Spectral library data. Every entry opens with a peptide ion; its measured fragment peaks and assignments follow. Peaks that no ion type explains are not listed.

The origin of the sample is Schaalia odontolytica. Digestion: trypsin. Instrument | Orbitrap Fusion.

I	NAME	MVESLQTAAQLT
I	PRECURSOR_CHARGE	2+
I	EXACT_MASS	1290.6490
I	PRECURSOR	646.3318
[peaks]
842.411,1000 [b8-H2O] 486.256,656 [y5-NH3] 203.121,598 [a2]
860.407,526 [b8] 215.139,490 [y2-H2O] 233.149,439 [y2]
789.377,318 [b7] 414.233,291 [y4-H2O] 688.331,239 [b6]
542.265,225 [b5-H2O] 120.066,210 [y1] 931.451,207 [b9]
Assignment confidence: 99%

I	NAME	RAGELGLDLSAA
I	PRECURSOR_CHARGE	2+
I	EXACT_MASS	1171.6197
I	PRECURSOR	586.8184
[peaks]
812.426,1000 [b8] 994.531,271 [b10-H2O] 1012.544,259 [b10]
925.514,249 [b9] 697.399,240 [b7] 584.316,180 [b6]
161.092,76 [y2] 509.287,69 [b5-H2O] 984.544,66 [a10]
Assignment confidence: 99%

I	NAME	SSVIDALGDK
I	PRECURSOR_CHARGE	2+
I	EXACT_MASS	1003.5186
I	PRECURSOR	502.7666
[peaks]
731.393,1000 [y7] 618.309,645 [y6] 830.461,445 [y8]
256.129,181 [b3-H2O] 319.161,143 [y3] 185.165,96 [VI-CO internal]
175.071,90 [b2] 147.076,84 [a2] 432.245,71 [y4]
300.156,57 [IDA internal] 917.491,48 [y9] 159.113,48 [SV-CO internal]
274.141,46 [b3] 213.159,43 [VI internal] 187.106,36 [SV internal]
147.113,33 [y1] 129.102,31 [y1-H2O] 201.123,29 [ID-CO internal]
399.224,26 [VIDA internal] 229.118,25 [ID internal]
Assignment confidence: 99%